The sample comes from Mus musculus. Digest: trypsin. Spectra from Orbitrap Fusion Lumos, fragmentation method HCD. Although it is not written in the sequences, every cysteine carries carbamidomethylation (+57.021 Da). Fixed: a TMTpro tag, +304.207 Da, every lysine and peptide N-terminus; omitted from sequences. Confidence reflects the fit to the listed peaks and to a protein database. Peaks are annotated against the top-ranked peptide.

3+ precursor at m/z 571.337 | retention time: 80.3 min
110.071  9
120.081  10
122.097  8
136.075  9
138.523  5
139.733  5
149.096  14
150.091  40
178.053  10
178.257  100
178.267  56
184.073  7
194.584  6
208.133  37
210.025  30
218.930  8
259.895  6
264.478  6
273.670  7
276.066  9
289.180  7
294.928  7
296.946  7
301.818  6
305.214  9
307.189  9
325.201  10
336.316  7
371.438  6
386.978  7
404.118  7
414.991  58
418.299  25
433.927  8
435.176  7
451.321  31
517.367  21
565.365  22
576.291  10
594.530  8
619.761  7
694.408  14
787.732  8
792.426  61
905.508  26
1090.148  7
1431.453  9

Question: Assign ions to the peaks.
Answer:
| m/z | ion |
|---|---|
| 451.321 | y1 +K |
| 565.365 | y2 +N |
| 694.408 | y3 +E |
| 418.299 | b1 +I |
| 517.367 | b2 +V |
| 792.426 | b4 +CD |
| 905.508 | b5 +L |
| 305.214 | whole tag |

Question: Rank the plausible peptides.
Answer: IVCDLIENK
ID confidence: 0.99
Also possible: -

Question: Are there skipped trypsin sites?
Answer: Missed sites: 0.